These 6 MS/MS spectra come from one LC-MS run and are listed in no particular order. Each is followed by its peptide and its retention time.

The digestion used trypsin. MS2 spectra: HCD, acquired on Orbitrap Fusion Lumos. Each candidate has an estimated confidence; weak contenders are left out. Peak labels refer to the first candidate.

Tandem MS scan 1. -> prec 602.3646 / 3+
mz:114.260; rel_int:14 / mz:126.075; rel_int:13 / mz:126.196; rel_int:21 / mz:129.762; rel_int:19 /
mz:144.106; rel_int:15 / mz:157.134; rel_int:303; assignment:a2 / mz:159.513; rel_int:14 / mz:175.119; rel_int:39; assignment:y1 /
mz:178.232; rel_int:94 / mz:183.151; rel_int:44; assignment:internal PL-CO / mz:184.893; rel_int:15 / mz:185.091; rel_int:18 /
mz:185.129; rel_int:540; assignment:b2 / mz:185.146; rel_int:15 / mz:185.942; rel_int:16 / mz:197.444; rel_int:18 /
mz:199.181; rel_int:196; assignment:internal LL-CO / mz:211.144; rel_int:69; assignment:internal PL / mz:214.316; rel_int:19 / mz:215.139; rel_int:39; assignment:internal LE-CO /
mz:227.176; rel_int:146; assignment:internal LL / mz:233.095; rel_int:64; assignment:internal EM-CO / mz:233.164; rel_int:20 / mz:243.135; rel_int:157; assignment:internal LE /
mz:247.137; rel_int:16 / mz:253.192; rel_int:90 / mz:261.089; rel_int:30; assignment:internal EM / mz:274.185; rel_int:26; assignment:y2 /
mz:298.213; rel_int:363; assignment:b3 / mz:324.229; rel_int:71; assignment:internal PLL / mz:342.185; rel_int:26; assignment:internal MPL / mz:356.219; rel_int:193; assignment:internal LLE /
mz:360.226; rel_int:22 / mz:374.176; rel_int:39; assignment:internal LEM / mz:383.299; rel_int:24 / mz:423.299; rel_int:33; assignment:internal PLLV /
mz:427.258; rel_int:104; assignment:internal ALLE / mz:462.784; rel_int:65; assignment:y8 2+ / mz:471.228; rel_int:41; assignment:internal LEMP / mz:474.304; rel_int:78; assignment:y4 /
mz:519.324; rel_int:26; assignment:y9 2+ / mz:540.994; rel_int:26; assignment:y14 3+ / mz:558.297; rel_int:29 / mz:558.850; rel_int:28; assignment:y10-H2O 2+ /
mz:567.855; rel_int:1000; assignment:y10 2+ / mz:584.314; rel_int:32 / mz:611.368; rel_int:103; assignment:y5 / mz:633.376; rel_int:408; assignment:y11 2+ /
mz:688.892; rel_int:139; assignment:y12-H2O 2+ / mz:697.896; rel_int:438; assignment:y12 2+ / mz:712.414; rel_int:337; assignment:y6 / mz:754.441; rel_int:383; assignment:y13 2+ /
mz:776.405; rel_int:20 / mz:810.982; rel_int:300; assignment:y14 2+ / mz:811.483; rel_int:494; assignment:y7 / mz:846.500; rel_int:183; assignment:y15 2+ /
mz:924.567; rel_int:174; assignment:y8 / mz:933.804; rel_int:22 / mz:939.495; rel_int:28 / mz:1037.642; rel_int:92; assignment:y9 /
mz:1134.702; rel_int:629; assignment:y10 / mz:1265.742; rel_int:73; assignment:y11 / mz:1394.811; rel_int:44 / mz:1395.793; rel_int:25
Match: IALLEMPLLVTHSIVR 99%
RT (min): 96.2

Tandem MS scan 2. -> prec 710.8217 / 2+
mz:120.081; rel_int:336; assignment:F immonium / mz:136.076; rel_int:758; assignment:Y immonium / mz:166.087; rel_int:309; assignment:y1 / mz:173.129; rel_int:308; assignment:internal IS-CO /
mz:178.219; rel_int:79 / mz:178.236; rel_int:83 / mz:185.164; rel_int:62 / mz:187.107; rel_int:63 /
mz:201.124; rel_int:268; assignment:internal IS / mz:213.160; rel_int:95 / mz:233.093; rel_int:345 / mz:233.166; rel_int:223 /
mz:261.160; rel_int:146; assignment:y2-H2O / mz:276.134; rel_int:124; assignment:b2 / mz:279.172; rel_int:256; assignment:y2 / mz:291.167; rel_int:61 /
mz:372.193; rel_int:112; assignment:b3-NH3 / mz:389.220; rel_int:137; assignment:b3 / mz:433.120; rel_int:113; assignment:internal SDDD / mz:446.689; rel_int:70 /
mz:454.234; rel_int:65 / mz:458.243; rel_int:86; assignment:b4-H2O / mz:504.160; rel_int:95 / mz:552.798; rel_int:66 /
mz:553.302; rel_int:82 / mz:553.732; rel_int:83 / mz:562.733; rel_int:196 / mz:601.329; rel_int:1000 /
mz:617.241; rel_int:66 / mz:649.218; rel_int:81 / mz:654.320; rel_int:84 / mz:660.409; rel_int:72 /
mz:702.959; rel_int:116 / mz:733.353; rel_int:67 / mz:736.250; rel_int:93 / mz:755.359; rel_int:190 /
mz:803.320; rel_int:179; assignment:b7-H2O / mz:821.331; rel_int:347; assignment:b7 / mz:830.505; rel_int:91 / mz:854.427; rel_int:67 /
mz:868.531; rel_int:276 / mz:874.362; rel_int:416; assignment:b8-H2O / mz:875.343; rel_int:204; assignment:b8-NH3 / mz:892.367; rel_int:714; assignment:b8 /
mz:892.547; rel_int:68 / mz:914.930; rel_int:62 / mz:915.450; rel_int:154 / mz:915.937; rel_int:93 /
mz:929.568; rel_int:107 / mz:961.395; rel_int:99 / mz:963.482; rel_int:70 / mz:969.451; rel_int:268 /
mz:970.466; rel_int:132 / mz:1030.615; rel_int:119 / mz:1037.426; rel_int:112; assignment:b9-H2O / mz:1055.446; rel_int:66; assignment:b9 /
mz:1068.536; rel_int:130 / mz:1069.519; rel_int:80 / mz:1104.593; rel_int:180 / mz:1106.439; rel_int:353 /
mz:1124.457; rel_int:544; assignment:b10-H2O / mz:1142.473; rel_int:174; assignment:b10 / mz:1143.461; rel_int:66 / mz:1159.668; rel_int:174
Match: QFISDDDAYSIF 99%
RT (min): 86.9

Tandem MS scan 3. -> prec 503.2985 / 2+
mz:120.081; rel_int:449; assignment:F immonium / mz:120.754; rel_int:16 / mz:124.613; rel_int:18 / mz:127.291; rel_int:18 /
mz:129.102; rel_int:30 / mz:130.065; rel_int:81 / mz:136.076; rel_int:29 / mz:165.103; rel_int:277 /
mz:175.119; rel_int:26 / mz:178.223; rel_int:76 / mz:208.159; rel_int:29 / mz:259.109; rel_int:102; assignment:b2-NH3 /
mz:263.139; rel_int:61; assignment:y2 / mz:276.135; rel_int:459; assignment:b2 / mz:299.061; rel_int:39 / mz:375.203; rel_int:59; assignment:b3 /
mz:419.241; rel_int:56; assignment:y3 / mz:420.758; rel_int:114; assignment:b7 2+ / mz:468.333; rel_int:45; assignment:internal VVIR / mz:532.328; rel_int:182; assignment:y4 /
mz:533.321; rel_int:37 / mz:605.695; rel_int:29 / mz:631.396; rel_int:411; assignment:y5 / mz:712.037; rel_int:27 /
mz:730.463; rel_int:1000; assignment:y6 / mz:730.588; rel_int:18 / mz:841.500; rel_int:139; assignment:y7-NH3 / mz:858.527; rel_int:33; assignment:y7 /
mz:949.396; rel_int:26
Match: FQVVIRPF 99%
RT (min): 79.8

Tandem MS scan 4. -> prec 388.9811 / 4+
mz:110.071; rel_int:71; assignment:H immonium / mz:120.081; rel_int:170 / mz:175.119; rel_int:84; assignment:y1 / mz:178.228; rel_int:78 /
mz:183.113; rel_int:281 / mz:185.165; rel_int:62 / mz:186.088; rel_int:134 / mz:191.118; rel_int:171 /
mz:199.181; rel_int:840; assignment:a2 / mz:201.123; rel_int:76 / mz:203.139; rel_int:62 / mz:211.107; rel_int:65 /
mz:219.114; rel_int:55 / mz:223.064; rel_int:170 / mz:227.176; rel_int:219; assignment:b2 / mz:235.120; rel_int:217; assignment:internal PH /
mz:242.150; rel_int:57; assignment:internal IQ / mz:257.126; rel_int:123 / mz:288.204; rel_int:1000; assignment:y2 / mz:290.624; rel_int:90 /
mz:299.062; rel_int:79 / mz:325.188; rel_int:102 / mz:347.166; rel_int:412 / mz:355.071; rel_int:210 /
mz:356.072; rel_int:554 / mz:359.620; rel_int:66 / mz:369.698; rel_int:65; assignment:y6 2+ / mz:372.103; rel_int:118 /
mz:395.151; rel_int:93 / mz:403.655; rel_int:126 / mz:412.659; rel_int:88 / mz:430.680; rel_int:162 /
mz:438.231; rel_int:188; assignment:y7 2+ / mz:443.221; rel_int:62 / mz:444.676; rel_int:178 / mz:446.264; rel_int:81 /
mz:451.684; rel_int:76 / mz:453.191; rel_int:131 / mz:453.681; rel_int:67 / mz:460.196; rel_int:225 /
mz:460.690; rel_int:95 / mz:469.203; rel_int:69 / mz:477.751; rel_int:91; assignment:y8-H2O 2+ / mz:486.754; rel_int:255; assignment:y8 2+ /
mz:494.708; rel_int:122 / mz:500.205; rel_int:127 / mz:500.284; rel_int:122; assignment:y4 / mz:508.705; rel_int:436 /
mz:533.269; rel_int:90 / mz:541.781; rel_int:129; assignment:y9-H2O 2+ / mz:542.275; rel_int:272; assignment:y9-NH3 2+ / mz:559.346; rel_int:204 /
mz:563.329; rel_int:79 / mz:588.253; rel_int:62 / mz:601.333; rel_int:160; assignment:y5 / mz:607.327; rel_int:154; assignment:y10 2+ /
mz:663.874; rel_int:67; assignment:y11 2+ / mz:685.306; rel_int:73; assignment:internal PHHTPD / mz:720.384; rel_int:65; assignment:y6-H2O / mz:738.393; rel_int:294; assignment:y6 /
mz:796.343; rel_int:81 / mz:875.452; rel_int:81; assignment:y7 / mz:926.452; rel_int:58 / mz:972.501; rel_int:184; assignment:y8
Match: LLLIQPHHTPDLR 99%
RT (min): 55.4

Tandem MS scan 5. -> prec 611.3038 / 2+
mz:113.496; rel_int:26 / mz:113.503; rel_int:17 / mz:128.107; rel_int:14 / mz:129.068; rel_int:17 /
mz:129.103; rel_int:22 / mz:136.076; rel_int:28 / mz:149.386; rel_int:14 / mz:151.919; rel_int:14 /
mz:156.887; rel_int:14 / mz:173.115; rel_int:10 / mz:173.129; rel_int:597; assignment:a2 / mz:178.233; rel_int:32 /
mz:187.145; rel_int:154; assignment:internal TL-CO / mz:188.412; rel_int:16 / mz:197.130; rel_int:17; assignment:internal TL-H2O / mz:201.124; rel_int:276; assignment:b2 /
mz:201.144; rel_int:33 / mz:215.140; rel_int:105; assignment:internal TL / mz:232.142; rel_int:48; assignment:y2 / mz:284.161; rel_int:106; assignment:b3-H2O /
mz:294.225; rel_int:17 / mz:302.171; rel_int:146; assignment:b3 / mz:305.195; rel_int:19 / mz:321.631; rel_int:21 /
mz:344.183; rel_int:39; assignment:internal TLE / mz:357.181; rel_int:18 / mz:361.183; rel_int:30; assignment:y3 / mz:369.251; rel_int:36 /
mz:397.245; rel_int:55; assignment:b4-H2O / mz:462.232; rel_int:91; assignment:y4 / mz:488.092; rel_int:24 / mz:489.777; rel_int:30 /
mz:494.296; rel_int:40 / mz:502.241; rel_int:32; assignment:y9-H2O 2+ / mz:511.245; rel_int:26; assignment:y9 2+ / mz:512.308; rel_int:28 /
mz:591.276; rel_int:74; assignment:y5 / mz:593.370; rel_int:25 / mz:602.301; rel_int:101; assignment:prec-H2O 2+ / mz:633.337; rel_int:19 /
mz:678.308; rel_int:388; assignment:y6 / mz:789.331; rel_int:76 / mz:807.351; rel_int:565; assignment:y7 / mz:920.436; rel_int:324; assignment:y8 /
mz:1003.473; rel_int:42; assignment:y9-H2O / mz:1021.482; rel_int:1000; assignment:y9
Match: TVTLESETEGR 99%
RT (min): 36.5

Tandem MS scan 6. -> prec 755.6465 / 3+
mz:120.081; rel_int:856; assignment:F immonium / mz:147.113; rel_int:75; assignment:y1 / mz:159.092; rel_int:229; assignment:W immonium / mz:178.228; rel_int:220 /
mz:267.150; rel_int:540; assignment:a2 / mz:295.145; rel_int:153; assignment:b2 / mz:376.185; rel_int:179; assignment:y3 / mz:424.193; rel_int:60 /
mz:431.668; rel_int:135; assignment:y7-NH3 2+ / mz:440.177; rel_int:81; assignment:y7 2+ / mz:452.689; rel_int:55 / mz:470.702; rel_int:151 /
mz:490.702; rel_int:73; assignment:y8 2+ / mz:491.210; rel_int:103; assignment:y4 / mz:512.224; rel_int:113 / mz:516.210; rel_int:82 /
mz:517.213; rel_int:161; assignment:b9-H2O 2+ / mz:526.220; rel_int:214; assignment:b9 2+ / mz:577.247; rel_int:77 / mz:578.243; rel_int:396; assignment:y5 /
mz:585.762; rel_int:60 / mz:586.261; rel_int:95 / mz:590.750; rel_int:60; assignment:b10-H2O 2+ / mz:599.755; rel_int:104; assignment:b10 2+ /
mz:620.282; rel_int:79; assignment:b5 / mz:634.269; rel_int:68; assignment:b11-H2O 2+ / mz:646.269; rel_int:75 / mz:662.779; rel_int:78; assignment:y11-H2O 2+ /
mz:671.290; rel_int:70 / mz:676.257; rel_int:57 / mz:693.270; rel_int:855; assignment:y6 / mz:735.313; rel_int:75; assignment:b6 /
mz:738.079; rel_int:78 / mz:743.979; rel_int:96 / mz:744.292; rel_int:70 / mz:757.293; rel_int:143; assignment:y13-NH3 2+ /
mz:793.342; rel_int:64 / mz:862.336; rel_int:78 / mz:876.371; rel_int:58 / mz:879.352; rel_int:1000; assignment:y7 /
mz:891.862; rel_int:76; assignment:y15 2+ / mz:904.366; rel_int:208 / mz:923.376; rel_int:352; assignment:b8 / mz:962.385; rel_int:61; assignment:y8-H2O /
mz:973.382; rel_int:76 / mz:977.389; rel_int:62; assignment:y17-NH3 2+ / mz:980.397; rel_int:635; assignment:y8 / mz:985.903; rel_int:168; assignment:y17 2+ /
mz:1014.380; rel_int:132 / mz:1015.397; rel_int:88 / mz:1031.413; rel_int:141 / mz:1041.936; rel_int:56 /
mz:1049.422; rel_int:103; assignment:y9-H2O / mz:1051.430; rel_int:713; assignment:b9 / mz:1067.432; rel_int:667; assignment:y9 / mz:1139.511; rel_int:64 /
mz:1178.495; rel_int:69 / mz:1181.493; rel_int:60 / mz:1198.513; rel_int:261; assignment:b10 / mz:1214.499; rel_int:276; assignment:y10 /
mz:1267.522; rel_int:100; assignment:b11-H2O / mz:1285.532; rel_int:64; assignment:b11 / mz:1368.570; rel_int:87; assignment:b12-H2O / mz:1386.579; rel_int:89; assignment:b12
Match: FFTSHN[+0.9840]GMQFSTWDSDNDK 98%
RT (min): 70.1